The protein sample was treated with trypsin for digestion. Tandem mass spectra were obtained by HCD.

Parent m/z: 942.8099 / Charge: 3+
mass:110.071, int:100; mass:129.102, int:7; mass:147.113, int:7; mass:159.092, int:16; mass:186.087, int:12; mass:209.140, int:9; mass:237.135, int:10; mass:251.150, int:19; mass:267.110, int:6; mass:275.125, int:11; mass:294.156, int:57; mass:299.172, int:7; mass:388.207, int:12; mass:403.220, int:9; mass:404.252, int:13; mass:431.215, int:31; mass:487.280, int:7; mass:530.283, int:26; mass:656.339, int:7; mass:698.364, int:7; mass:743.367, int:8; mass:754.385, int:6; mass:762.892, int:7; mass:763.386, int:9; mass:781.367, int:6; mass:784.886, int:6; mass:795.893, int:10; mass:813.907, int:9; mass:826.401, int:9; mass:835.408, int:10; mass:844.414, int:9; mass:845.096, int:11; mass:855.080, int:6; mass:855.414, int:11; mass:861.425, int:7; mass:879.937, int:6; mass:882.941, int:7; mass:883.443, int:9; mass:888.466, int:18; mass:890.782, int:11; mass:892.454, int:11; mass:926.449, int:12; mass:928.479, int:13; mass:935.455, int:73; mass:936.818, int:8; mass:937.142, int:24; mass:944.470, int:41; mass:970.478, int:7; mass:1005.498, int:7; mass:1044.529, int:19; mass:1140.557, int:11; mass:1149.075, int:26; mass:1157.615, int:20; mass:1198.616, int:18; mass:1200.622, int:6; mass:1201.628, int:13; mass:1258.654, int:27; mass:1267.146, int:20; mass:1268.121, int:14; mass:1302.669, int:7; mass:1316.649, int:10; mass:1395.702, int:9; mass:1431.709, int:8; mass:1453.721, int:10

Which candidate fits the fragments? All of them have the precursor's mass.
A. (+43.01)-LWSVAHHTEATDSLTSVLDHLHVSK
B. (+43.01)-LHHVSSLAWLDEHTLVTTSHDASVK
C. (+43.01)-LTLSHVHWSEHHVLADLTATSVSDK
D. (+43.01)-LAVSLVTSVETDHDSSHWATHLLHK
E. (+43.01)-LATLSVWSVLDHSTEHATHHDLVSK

Final answer: B, (+43.01)-LHHVSSLAWLDEHTLVTTSHDASVK.

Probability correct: 0.99
What each peak is: 110.07: imm. H, 294.16: b2, 431.22: b3, 1258.65: y12, 530.28: b4, 1149.08: y21 2+, 937.14: precursor-NH3 3+, 1157.62: y11, 1267.15: y23 2+, 1044.53: y10, 888.47: b8, 1198.62: y22 2+, 159.09: imm. W, 404.25: y4, 890.78: y24 3+, 1140.56: y21-NH3 2+, 845.10: y23 3+, 275.13: internal HH, 835.41: b14 2+, 237.14: internal HV, 403.22: a3, 209.14: internal HV-CO, 826.40: y8-H2O, 844.41: y8, 883.44: b15-H2O 2+ isotope, 743.37: y7, 1431.71: b12, 936.82: precursor-H2O 3+, 147.11: y1, 762.89: y14 2+, 1302.67: b11, 698.36: y13 2+, 129.10: a1, 1005.50: y18 2+, 882.94: b15-H2O 2+, 656.34: y6, 267.11: internal EH, 784.89: b13 2+